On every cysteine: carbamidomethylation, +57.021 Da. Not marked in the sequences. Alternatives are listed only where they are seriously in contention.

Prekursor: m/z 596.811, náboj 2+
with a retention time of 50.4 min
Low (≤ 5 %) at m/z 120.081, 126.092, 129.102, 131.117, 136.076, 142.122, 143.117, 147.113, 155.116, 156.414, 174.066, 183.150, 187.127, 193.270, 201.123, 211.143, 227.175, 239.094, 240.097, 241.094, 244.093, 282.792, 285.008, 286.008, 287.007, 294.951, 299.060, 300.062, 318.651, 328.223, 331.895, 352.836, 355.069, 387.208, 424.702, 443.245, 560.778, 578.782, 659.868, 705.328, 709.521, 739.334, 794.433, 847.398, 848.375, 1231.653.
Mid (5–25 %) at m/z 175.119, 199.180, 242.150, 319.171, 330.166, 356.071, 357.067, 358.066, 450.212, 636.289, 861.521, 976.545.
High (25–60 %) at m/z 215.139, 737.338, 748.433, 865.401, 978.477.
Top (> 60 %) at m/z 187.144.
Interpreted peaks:
y1 +R 175.119
y3 +GS 319.171
y4 +M 450.212
y5 +W 636.289
y5++ 318.651
y6 +T 737.338
y7 +Q 865.401
y8 +L 978.477
b2 +TI 215.139
b3 +L 328.223
y7-NH3 848.375
a2 187.144
internal-IL-CO 199.180
internal-IL 227.175
internal-LQ 242.150
Top candidate: TILQTWMGSR, probability 99%
PTMs: none | Formula: C52H85N15O15S | Theoretical neutral mass: 1191.6070 Da | Intensity explained: 60% | Bonds covered: 7 of 9 | Protein match: Solute carrier family 23 member 3 (SLC23A3, Q6PIS1) | Residues: 98-107

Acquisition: Species of origin: Homo sapiens. Fragmentation type: HCD.